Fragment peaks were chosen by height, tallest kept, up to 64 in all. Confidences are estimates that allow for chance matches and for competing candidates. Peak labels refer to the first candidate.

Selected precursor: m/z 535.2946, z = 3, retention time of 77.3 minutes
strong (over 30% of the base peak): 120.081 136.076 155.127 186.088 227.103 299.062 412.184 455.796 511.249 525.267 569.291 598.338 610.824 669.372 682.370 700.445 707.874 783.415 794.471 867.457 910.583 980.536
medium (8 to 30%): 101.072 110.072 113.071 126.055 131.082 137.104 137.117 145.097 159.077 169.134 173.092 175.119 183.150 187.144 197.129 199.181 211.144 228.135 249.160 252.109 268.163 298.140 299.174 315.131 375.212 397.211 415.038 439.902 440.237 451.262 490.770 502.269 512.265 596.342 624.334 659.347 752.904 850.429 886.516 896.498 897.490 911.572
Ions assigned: y1 +K(+8.01) 155.127, y3 +GY 375.212, y4 +H 512.265, y5 +G 569.291, y6 +I 682.370, y8 +GQ 867.457, y9 +L 980.536, y9^2+ 490.770, y14^2+ 752.904, y14^3+ 502.269, b2 +VP 197.129, b4 +EA 397.211, b5 +N 511.249, b6 +I 624.334, y1-H2O 137.117, y8-NH3 850.429, a2 169.134, a6 596.342, int(GHG) 252.109, int(PEA) 298.140, int(EAN) 315.131, int(PEAN) 412.184, int(PEANI) 525.267, imm Q 101.072, imm H 110.072, imm Y 136.076
Sequences that fit:
#1 VPEANILGQIGHGYK(+8.01) (confidence 99%)
PTMs: a heavy SILAC label on K15; Molecular formula: C66[13C]6H114N18[15N]2O21; Theoretical neutral mass: 1602.8609 Da; Mass error: +0.6 ppm; Matched intensity: 43%; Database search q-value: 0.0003; Measured neutral mass: 1602.862 Da

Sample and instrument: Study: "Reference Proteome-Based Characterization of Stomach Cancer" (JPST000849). The sample material stems from Homo sapiens. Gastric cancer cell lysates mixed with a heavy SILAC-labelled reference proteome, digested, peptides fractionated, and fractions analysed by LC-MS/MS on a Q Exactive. The protease here was trypsin. Instrument used: Q Exactive. Fragmentation used: HCD.